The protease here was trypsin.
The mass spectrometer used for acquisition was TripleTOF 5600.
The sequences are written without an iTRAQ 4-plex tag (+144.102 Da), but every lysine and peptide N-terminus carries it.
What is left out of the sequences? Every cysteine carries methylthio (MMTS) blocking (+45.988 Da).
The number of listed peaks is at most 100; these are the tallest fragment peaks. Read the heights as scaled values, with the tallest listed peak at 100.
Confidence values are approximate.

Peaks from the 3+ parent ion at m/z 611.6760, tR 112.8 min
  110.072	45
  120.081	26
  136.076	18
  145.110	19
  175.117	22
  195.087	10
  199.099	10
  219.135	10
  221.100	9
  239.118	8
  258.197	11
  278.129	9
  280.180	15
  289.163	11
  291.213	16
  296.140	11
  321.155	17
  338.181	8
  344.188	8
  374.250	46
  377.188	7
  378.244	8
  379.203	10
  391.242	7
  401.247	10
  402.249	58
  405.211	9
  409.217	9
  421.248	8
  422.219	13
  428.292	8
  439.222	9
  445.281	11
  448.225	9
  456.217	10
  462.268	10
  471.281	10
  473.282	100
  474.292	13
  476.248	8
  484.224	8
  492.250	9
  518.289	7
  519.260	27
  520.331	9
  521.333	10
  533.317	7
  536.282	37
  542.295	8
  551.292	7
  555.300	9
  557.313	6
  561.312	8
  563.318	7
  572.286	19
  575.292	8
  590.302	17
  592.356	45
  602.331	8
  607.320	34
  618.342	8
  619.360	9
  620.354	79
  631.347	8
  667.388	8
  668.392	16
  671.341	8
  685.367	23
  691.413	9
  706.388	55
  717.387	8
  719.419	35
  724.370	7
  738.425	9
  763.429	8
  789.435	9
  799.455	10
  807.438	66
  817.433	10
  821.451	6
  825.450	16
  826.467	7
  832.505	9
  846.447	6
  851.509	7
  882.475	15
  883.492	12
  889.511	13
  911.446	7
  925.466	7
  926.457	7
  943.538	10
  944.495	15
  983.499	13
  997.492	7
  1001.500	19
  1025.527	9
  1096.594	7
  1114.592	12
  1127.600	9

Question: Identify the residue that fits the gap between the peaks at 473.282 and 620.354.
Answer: It works out to 147.072, which fits phenylalanine (F) (residue mass 147.068).

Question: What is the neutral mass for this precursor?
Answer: It comes to 1832.006 Da, via (m/z − 1.00728) × 3.

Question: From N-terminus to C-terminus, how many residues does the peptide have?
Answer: Its length is 16 residues.

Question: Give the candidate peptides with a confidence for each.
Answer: SGLAFVLGHTVAPTYR
Certainty: very high
Other possibilities: none

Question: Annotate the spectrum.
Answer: y(1) = 175.12, y(2) = 338.18, y(3) = 439.22, y(4) = 536.28, y(5) = 607.32, y(6) = 706.39, y(7) = 807.44, y(8) = 944.50, y(9) = 1001.50, y(10) = 1114.59, b(2) = 289.16, b(3) = 402.25, b(4) = 473.28, b(5) = 620.35, b(6) = 719.42, b(7) = 832.51, b(8) = 889.51, y(2)-NH3 = 321.16, y(4)-NH3 = 519.26, y(5)-NH3 = 590.30, y(7)-H2O = 789.44, y(9)-H2O = 983.50, y(9)-H2O++ = 492.25, y(10)-H2O = 1096.59, b(5)-H2O = 602.33, a(3) = 374.25, a(5) = 592.36, internal GH = 195.09, internal LGHT = 409.22, immonium H = 110.07, immonium F = 120.08, immonium Y = 136.08, intact tag = 145.11

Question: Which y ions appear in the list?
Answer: y1, y2, y3, y4, y5, y6, y7, y8, y9 and y10.

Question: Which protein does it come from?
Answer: Outer membrane protein assembly factor BamC (DN052_08340, A0A2W1K378), residues 157 to 172.

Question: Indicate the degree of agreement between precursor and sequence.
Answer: Against the calculated m/z of 611.6762, the error is -0.3 ppm.

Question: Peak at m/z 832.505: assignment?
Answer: Peak m/z 832.505 -> b(7): the first 7 residues (SGLAFVL), charge 1+.